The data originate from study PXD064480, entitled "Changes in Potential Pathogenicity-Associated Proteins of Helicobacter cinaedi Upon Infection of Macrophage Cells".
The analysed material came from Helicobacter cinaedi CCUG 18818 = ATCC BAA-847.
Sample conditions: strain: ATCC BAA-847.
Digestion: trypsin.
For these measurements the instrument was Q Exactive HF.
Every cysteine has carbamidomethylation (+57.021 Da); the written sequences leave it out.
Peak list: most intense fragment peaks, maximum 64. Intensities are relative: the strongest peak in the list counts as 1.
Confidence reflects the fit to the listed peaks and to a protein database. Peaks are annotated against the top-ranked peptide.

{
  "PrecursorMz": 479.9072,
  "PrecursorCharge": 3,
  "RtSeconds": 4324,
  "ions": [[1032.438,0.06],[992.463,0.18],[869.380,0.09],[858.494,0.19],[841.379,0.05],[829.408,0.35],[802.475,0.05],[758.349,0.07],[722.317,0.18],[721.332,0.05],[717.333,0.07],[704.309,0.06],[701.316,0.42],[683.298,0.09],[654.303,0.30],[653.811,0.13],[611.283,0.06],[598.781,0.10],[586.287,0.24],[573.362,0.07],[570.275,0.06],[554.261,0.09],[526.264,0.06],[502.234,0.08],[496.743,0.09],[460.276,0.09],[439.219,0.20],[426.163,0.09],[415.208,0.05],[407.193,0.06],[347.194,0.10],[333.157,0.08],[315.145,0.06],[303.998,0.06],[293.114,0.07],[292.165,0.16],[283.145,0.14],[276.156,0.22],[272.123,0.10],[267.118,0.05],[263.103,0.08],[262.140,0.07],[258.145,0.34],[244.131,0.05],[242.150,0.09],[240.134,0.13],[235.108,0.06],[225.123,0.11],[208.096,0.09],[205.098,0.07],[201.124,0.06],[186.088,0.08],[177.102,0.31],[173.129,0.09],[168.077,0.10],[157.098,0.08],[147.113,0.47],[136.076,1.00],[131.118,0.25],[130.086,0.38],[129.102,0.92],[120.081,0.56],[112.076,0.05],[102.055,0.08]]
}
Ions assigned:
147.113 y1+
276.156 y2+
439.219 y3+
586.287 y4+
701.316 y5+
829.408 y6+
415.208 y6++
992.463 y7+
496.743 y7++
570.275 y8++
598.781 y9++
242.150 b2+
129.102 y1-H2O+
130.086 y1-NH3+
258.145 y2-H2O+
683.298 y5-H2O+
653.811 y10-H2O++
654.303 y10-NH3++
225.123 b2-NH3+
177.102 int GF-CO
186.088 int QG
205.098 int GF
235.108 int DF-CO
244.131 int KD
263.103 int DF
292.165 int YK
293.114 int YE
333.157 int QGF
407.193 int YKD
426.163 int DFY
554.261 int FYKD
102.055 imm(E)
120.081 imm(F)
136.076 imm(Y)
Best hit: IQGFYKDFYEK (99%)
Modifications: none
Precursor mass error: +1.5 ppm
Bond coverage: 9 of 10
Precursor neutral mass: 1436.700 Da
Residues whose order the peaks leave open: I1-Q2
Likely co-fragmented peptide: VGDLLLAEK, 2+, precursor 479.29. Ions: b2+ 157.098, b3+ 272.123, y3+ 347.194, y4+ 460.276, y5+ 573.362, y8+ 858.494